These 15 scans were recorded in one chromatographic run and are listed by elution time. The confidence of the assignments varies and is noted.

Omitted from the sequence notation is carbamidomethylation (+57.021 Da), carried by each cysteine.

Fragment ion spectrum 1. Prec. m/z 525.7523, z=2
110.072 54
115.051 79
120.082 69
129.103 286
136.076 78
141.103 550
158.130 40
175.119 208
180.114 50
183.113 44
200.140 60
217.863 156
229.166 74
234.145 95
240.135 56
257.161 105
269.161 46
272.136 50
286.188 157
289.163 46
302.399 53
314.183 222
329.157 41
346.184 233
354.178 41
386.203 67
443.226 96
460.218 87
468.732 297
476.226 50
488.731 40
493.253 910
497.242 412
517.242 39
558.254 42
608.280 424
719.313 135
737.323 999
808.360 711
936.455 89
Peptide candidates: {"K(+114.04)AEDFGNR": 0.99}
Calculated mass: 1049.4890 Da
Share of listed intensity explained: 61%
Protein's organism: Homo sapiens
Identified fragments:
y_1 175.119
y_2 289.163
y_3 346.184
y_4 493.253
y_5 608.280
y_6 737.323
y_7 808.360
b_2 314.183
b_3 443.226
b_4 558.254
y_2-17 272.136
y_3-17 329.157
y_4-17 476.226
y_6-18 719.313
a_2 286.188
p-17^2 517.242
immonium F 120.082

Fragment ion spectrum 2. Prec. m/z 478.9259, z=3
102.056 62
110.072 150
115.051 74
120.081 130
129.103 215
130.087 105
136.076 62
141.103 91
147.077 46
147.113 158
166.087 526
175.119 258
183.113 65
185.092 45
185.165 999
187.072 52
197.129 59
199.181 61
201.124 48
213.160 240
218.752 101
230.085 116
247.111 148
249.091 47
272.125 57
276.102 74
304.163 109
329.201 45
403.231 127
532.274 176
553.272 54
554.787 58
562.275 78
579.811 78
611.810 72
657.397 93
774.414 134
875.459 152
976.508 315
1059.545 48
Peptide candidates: {"VIVM(+15.99)TTK(+114.04)EVER": 0.99}
Calculated mass: 1433.7548 Da
Share of listed intensity explained: 56%
Protein's organism: Homo sapiens
Identified fragments:
y_1 175.119
y_2 304.163
y_3 403.231
y_4 532.274
y_5 774.414
y_6 875.459
y_7 976.508
y_8^2 562.275
y_9^2 611.810
b_2 213.160
y_8-64 1059.545
y_8-18^2 553.272
y_9-64^2 579.811
a_2 185.165
int VM(+15.99) 247.111
int M(+15.99)T 249.091
immonium E 102.056

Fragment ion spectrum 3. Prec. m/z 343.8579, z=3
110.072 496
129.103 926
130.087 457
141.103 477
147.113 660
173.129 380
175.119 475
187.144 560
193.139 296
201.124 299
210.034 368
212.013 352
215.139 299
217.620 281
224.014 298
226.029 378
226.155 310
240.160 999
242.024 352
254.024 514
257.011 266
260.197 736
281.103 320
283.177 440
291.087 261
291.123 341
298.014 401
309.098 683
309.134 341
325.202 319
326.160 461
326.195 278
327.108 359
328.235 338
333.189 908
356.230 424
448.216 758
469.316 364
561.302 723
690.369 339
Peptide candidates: {"K(+114.04)PSLDDLK": 0.90}
Calculated mass: 1028.5502 Da
Share of listed intensity explained: 17%
Protein's organism: Homo sapiens
Identified fragments:
y_1 147.113
y_2 260.197
y_6 690.369
y_1-18 129.103
y_1-17 130.087

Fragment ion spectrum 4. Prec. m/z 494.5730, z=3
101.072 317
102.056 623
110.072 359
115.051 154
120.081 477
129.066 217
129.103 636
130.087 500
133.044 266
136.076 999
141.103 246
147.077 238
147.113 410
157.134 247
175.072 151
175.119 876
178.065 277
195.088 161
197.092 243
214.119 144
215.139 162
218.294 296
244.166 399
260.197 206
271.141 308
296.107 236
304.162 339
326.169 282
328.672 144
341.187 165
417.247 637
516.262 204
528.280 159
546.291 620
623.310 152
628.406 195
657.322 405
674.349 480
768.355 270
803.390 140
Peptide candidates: {"LK(+114.04)CYEQELER": 0.99}
Calculated mass: 1480.6980 Da
Share of listed intensity explained: 47%
Protein's organism: Homo sapiens
Identified fragments:
y_1 175.119
y_2 304.162
y_3 417.247
y_4 546.291
y_5 674.349
y_6 803.390
b_3 516.262
y_4-18 528.280
y_5-17 657.322
y_5-18^2 328.672
immonium Q 101.072
immonium E 102.056
immonium C(cam) 133.044
immonium Y 136.076

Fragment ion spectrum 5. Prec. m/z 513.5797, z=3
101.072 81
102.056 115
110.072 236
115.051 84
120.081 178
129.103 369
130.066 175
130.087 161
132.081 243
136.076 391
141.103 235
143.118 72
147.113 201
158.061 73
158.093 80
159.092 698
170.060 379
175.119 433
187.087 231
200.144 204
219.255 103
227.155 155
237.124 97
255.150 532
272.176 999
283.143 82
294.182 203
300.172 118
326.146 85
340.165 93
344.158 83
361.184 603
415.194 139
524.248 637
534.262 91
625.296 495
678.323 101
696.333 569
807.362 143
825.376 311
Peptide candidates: {"WIGDK(+114.04)EATYGER": 0.99}
Calculated mass: 1537.7161 Da
Share of listed intensity explained: 58%
Protein's organism: Homo sapiens
Identified fragments:
y_1 175.119
y_3 361.184
y_4 524.248
y_5 625.296
y_6 696.333
y_7 825.376
y_8^2 534.262
b_2 300.172
y_1-17 158.093
y_3-17 344.158
y_6-18 678.323
y_7-18 807.362
a_2 272.176
int GDK(+114.04) 415.194
immonium E 102.056
immonium Y 136.076
immonium W 159.092

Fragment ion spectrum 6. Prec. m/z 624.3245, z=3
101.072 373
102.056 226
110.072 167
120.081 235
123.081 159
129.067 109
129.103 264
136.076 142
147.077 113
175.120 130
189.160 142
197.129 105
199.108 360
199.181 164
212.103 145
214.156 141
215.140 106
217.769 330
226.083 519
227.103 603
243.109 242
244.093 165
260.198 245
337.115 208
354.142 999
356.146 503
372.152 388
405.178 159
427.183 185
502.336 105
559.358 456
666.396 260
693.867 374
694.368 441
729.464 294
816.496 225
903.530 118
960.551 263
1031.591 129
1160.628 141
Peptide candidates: {"ENQIPEEAGSSGLGKAKR": 0.99}
Calculated mass: 1869.9545 Da
Share of listed intensity explained: 62%
Protein's organism: Homo sapiens
Identified fragments:
y_1 175.120
y_4 502.336
y_5 559.358
y_7 729.464
y_8 816.496
y_9 903.530
y_10 960.551
y_11 1031.591
y_12 1160.628
y_14^2 693.867
b_2 244.093
b_3 372.152
b_2-18 226.083
b_3-18 354.142
a_1 102.056
int AG 129.067
int PE-28 199.108
int PE 227.103
immonium Q 101.072
y_14^2 M+1 694.368

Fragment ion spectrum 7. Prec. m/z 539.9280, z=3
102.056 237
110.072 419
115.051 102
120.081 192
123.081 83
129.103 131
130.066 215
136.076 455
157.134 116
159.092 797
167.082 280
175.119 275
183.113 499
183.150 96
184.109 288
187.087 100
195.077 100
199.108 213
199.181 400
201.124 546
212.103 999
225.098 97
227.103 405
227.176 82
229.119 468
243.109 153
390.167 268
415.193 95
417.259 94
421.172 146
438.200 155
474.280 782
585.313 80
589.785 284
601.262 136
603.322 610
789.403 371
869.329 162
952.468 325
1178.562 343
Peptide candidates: {"LDPNPEYWEGK(+114.04)R": 0.99}
Calculated mass: 1616.7583 Da
Share of listed intensity explained: 70%
Protein's organism: Homo sapiens
Identified fragments:
y_1 175.119
y_2 417.259
y_3 474.280
y_4 603.322
y_5 789.403
y_6 952.468
y_8 1178.562
y_8^2 589.785
b_2 229.119
y_4-18 585.313
a_2 201.124
int PN-28 184.109
int PE-28 199.108
int PN 212.103
int PE 227.103
int PEY 390.167
int PNPE 438.200
int PNPEY 601.262
immonium E 102.056
immonium Y 136.076
immonium W 159.092

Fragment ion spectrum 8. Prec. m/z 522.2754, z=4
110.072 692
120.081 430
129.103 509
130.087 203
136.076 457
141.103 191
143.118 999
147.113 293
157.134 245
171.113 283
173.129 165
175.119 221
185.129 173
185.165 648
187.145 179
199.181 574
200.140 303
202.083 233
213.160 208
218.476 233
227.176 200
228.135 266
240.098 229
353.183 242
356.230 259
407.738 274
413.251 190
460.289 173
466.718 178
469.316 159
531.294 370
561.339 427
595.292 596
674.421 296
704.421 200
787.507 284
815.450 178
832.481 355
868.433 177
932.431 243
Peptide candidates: {"AVK(+114.04)LLNSSNIAEHPGFM(+15.99)K": 0.90}
Calculated mass: 2085.0677 Da
Share of listed intensity explained: 42%
Protein's organism: Homo sapiens
Identified fragments:
y_1 147.113
y_5 595.292
y_8 932.431
y_8^2 466.718
b_2 171.113
b_3 413.251
y_1-18 129.103
y_1-17 130.087
y_5-64 531.294
y_8-64 868.433
a_2 143.118
int K(+114.04)LL 469.316
immonium H 110.072
immonium F 120.081

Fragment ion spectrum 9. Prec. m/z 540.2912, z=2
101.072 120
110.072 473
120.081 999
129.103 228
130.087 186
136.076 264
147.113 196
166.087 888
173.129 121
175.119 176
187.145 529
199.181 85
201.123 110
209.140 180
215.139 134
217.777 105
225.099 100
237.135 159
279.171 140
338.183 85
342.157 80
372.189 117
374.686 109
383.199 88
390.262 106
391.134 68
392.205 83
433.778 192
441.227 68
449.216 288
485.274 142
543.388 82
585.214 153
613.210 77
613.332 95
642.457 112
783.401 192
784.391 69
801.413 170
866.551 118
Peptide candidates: {"K(+114.04)ELQTSIF": 0.99}
Calculated mass: 1078.5659 Da
Share of listed intensity explained: 39%
Protein's organism: Homo sapiens
Identified fragments:
y_1 166.087
y_2 279.171
b_2 372.189
b_3 485.274
b_4 613.332
b_6 801.413
b_6-18 783.401
b_6-17 784.391
b_6-18^2 392.205
immonium Q 101.072
immonium F 120.081

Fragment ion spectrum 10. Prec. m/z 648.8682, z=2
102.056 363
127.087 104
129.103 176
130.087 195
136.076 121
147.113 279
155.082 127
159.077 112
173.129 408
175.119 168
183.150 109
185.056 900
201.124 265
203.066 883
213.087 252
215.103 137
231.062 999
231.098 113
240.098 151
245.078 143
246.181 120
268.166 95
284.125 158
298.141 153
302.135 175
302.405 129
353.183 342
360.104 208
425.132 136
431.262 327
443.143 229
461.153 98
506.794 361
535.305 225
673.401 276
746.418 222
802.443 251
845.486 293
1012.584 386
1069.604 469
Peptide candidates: {"(-17.03)-QQLVVSK(+114.04)ELR": 0.90}
Calculated mass: 1295.7197 Da
Share of listed intensity explained: 14%
Identified fragments:
y_1 175.119
y_5 746.418
y_6 845.486
b_2 240.098
b_3 353.183
immonium E 102.056

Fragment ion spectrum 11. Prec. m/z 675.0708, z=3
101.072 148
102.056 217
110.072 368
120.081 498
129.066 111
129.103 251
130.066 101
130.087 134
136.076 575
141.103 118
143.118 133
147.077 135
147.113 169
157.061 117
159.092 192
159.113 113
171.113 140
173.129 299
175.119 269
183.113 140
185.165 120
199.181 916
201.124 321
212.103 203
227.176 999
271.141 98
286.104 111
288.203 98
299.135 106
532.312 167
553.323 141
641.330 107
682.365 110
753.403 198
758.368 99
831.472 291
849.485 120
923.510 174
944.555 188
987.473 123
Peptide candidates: {"LIVPNSTAGLIIGK(+114.04)GGATVK": 0.55, "IIVPNSTAGLIIGK(+114.04)GGATVK": 0.30}
I/L variants: identical fragment masses.
Identified fragments (top candidate):
y_1 147.113
y_6 532.312
y_8 831.472
y_9 944.555
y_17^2 849.485
b_2 227.176
y_1-18 129.103
y_1-17 130.087
y_4-17^2 201.124
a_2 199.181
int PNS 299.135

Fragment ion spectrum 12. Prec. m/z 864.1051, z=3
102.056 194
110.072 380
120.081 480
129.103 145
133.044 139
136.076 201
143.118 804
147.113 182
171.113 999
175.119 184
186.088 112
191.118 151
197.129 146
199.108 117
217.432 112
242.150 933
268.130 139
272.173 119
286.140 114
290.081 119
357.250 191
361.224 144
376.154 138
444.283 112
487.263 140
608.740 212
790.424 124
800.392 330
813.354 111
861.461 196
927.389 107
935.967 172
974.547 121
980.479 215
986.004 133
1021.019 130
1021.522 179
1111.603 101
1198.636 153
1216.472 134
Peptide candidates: {"K(+114.04)GIAFPTSISVNNCVCHFSPLK": 0.60, "something else": 0.40}
Identified fragments:
y_1 147.113
y_3 357.250
y_4 444.283
y_17^2 980.479
y_1-18 129.103
b_11-17 1198.636
a_2 272.173
int GIA 242.150
int PTS-18 268.130
int PTS 286.140
immonium H 110.072
immonium F 120.081
immonium C(cam) 133.044

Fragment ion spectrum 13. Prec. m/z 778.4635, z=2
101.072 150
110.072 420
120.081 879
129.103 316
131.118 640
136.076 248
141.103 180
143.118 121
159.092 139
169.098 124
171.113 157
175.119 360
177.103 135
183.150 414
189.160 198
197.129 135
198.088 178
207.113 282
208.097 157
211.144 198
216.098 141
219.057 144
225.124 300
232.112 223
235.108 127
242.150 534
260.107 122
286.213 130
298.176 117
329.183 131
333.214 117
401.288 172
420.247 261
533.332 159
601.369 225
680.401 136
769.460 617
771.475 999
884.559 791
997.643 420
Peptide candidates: {"QSTK(+114.04)LLGLAELLR": 0.99}
Calculated mass: 1554.9093 Da
Share of listed intensity explained: 41%
Protein's organism: Homo sapiens
Identified fragments:
y_1 175.119
y_3 401.288
y_5 601.369
y_7 771.475
y_8 884.559
y_9 997.643
b_2 216.098
b_2-18 198.088
a_1 101.072
p-18^2 769.460
int GLA 242.150

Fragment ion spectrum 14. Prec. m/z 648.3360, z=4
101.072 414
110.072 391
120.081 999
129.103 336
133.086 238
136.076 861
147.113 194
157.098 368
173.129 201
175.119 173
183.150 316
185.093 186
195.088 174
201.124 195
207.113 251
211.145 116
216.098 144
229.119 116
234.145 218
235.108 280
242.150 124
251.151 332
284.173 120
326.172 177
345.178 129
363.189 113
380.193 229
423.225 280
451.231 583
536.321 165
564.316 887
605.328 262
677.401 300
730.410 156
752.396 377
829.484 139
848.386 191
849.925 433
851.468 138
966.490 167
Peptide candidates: {"IHEAIIQSPPIDYFDVFK(+114.04)ESK": 0.99}
Calculated mass: 2589.3115 Da
Share of listed intensity explained: 83%
Protein's organism: Homo sapiens
Identified fragments:
y_1 147.113
y_2 234.145
y_3 363.189
y_4 605.328
y_5 752.396
y_6 851.468
y_7 966.490
y_13^2 849.925
b_2 251.151
b_3 380.193
b_4 451.231
b_5 564.316
b_6 677.401
y_1-18 129.103
y_3-18 345.178
a_5 536.321
int SP-28 157.098
int PI-28 183.150
int SP 185.093
int ID-28 201.124
int PI 211.145
int QS 216.098
int ID 229.119
int IQ 242.150
int PID 326.172
int PPID 423.225
immonium Q 101.072
immonium H 110.072
immonium F 120.081
immonium Y 136.076

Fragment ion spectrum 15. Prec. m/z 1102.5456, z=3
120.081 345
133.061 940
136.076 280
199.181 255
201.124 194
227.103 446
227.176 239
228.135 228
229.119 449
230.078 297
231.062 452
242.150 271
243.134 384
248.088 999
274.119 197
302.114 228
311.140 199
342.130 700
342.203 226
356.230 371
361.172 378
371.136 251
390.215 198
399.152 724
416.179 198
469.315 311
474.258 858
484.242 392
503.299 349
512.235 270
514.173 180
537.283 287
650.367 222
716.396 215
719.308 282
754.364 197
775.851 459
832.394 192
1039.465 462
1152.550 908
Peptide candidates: {"IQNAVHCTDLPEDGLLEVQYFFK(+114.04)ILDN": 0.90}
Calculated mass: 3304.6074 Da
Share of listed intensity explained: 88%
Protein's organism: Homo sapiens
Identified fragments:
y_1 133.061
y_2 248.088
y_3 361.172
y_4 474.258
y_5 716.396
b_2 242.150
b_9 1039.465
b_10 1152.550
b_14^2 775.851
b_15^2 832.394
y_2-18 230.078
y_2-17 231.062
int LL-28 199.181
int DL-28 201.124
int PE 227.103
int LL 227.176
int VQ 228.135
int DL 229.119
int LE 243.134
int YF 311.140
int PED 342.130
int LEV 342.203
int K(+114.04)I 356.230
int FK(+114.04) 390.215
int PEDG 399.152
int K(+114.04)IL 469.315
int FK(+114.04)I 503.299
int PEDGL 512.235
int HCTD 514.173
int FFK(+114.04) 537.283
int FFK(+114.04)I 650.367
immonium F 120.081
immonium Y 136.076

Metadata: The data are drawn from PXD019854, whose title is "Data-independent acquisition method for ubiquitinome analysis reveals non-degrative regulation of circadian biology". The sample under study is from Homo sapiens. Lysis in SDC buffer, reduction/alkylation, trypsin/LysC digestion; basic reversed-phase fractionation into 96 fractions concatenated into pools; K-ε-GG antibody diGly enrichment; nanoLC (50 cm C18) on Q Exactive HF-X, DDA Top12 HCD for library. Sample conditions: strain: U2OS; material: cells; treatment: MG132 (proteasome inhibitor); dose: 10 µM; time: 4 h; medium: DMEM with 10% fetal bovine serum; extract: diGly (K-ε-GG) antibody enrichment; fraction: pool P1. The protein sample was treated with trypsin for digestion. Fragmentation method: HCD.